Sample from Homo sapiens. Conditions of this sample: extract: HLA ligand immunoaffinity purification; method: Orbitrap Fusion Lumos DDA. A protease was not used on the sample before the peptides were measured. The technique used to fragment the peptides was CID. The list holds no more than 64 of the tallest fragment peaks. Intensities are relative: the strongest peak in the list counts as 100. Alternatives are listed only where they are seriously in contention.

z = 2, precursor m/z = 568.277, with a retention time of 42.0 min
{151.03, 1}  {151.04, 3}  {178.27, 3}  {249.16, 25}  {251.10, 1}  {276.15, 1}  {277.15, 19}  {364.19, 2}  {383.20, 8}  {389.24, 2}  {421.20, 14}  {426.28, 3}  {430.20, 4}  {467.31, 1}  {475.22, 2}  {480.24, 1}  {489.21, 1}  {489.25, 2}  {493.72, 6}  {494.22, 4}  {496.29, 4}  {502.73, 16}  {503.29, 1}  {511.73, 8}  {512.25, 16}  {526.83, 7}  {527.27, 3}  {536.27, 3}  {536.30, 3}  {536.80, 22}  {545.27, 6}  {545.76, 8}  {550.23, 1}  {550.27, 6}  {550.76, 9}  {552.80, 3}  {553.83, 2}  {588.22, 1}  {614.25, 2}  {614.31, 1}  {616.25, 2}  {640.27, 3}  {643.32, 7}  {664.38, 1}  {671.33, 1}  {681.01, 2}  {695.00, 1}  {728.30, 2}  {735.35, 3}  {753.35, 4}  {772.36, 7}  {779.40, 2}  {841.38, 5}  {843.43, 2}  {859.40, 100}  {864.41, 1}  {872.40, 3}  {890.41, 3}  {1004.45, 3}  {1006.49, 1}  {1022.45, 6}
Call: IYSEM[Oxidation]IHNL
Probability: 0.99
Modifications: oxidation on M5
Elemental formula: C50H78N12O16S
Calculated mass: 1134.5379 Da
Bonds covered: 8 of 8
Protein match: Protein FAM135A (FAM135A, Q9P2D6)
Precursor neutral mass: 1134.539 Da
Fragment matches: a2 = 249.16, YS internal = 251.10, b2 = 277.15, b3 = 364.19, y3 = 383.20, y7-H2O^2+ = 421.20, y7^2+ = 430.20, b4-H2O = 475.22, b8-H2O^2+ = 493.72, b8-NH3^2+ = 494.22, y4 = 496.29, b8^2+ = 502.73, y8^2+ = 511.73, b5 = 640.27, y5 = 643.32, b6 = 753.35, y6 = 772.36, y7-H2O = 841.38, y7 = 859.40, b7-H2O = 872.40, b7 = 890.41, b8 = 1004.45, y8 = 1022.45